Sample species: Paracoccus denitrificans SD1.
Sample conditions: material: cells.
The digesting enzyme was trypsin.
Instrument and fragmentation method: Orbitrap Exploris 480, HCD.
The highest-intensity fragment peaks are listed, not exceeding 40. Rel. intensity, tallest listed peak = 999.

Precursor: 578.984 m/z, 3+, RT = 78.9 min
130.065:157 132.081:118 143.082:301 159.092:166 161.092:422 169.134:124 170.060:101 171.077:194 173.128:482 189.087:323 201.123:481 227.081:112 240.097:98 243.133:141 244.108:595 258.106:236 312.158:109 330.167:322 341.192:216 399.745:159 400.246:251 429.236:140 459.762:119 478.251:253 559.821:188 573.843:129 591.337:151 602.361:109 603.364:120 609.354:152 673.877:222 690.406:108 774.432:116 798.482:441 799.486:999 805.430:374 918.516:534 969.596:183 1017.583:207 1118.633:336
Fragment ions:
y8	918.516
internal SL-CO	173.128
internal SL	201.123
a2	161.092
y7	805.430
y10	1118.633
b2	189.087
internal SLE	330.167
y4	478.251
b3-H2O	258.106
y12++	673.877
y3	341.192
y9	1017.583
b2-H2O	171.077
y10++	559.821
y11++	609.354
y5	591.337
internal LE	243.133
internal SLEV	429.236
y8++	459.762
internal SLE-H2O	312.158
y6	690.406
Proposed sequence: STSLEVTVLDVIHHGK
P(correct): 0.99
Modifications: none; Formula: C76H127N21O25; Explained intensity: 57%; Backbone bonds with an ion: 11 of 15; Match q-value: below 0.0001; Organism: Paracoccus denitrificans; Precursor neutral mass: 1733.930 Da